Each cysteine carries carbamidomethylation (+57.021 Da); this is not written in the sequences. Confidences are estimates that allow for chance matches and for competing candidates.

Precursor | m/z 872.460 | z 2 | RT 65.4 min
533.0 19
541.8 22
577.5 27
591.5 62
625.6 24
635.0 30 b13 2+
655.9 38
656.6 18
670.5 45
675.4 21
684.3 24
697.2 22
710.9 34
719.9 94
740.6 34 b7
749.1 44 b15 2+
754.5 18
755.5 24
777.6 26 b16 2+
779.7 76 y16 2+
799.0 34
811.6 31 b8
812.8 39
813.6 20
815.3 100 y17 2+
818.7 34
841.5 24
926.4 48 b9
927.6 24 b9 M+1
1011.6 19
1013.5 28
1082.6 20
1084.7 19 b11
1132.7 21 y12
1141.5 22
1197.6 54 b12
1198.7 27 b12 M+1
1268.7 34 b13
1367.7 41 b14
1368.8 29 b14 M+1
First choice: DAPSLKKADTGIAVEGAT
Certainty: 99%
Mods: none
Calculated mass: 1742.9050 Da
Bond coverage: 12 of 17
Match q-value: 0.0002
Species: Schizosaccharomyces pombe
Residues the ladder does not order: P3-K6, T10-G11, A17-T18

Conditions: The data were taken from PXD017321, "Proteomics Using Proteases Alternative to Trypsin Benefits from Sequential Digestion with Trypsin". The sample under study is from Schizosaccharomyces pombe OY26. Cells lysed in RIPA with protease inhibitors, short in-gel run on 4-12% Bis-Tris gel, reduction/alkylation, in-gel digestion (AspN or GluC, 16 h), C18 StageTip desalting; nanoLC C18 110 min gradient, Orbitrap Elite, top-20 CID in ion trap. Sample details: strain: oy26; material: whole cell lysate; extract: in-gel digest with AspN. Enzyme: Asp-N. Acquisition details: instrument LTQ Orbitrap Elite, fragmentation CID. Fragments were measured at unit resolution, so match them within 0.5 m/z.